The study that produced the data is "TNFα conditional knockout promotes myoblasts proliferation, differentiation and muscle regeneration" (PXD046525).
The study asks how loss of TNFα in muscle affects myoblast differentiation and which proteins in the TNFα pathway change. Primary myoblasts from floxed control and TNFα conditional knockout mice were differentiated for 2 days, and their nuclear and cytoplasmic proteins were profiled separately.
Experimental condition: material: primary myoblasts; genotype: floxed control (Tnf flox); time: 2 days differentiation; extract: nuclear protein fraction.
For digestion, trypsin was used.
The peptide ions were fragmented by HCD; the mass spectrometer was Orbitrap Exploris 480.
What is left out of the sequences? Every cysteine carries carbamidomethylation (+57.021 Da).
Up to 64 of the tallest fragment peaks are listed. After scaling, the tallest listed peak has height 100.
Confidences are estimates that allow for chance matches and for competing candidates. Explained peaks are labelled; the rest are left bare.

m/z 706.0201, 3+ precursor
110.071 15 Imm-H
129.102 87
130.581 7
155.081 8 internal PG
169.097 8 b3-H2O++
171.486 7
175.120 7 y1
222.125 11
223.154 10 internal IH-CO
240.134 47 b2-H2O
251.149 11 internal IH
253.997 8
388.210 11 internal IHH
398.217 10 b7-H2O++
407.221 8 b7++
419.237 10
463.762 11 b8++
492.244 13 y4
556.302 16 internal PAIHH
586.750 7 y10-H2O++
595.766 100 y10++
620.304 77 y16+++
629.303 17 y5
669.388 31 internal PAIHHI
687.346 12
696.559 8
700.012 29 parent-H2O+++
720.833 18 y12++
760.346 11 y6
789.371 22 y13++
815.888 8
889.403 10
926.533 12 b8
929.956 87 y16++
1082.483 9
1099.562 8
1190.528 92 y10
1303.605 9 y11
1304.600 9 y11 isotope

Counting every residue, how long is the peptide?
Its length is 18 residues.

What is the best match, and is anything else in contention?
{"EKPAIHHIPGFEMHETSR": 0.99}